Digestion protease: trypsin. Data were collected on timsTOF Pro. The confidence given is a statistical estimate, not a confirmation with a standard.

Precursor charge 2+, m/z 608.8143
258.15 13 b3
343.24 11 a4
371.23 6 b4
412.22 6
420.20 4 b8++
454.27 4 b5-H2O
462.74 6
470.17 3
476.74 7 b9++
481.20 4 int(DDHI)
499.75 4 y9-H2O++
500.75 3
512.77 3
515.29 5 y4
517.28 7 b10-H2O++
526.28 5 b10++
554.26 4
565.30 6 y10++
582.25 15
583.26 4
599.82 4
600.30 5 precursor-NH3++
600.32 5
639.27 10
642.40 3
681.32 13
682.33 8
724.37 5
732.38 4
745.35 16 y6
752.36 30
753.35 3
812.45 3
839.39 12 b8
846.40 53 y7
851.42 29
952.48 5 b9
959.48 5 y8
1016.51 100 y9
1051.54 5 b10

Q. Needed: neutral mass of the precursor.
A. Taking the proton mass 1.00728 off the m/z and then multiplying by 2 gives 1215.614 Da.

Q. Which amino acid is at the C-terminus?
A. Phenylalanine, symbol F.

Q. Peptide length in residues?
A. Peptide length = 11 residues.

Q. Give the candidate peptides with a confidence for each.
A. {"SLGLTDDHIVF": 0.99}

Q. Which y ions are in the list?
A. y4, y6, y7, y8, y9 and y10.

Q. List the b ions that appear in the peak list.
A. b3, b4, b8, b9 and b10.

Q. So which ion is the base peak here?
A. m/z 1016.51 is due to y9, that is, the last 9 residues (GLTDDHIVF), charge 1+.

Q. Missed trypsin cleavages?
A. Zero.